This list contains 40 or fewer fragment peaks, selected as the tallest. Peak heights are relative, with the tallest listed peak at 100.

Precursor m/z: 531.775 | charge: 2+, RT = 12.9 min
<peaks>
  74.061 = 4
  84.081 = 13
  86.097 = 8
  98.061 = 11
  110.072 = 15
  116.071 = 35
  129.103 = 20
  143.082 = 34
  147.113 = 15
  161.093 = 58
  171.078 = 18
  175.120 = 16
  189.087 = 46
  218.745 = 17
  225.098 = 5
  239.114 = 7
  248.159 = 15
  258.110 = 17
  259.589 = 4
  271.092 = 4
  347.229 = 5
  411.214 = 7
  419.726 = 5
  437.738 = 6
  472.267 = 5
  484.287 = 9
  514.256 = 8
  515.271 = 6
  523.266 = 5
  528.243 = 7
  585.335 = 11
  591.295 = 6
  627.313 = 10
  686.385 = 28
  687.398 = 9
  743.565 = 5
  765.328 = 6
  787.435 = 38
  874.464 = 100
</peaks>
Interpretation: STSTTTHVTK
Posterior probability: 0.99
Formula: C43H75N13O18
Share of listed intensity explained: 67%
Bonds covered: 8 of 9
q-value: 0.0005
Precursor neutral mass: 1061.535 Da
Labelled peaks:
874.464	y8
161.093	a2
189.087	b2
787.435	y7
686.385	y6
129.103	y1-H2O
171.078	b2-H2O
258.110	b3-H2O
110.072	immonium H
147.113	y1
248.159	y2
84.081	immonium K-NH3
585.335	y5
484.287	y4
239.114	internal TH
437.738	y8^2
523.266	p-NH3^2
347.229	y3
74.061	immonium T

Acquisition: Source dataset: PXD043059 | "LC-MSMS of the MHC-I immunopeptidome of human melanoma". Taxon: Homo sapiens. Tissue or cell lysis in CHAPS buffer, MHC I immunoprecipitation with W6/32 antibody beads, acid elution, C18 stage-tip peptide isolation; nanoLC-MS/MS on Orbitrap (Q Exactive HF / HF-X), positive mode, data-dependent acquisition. Recorded for this sample: extract: MHC class I immunoprecipitated peptides. There was no protease digestion in this experiment.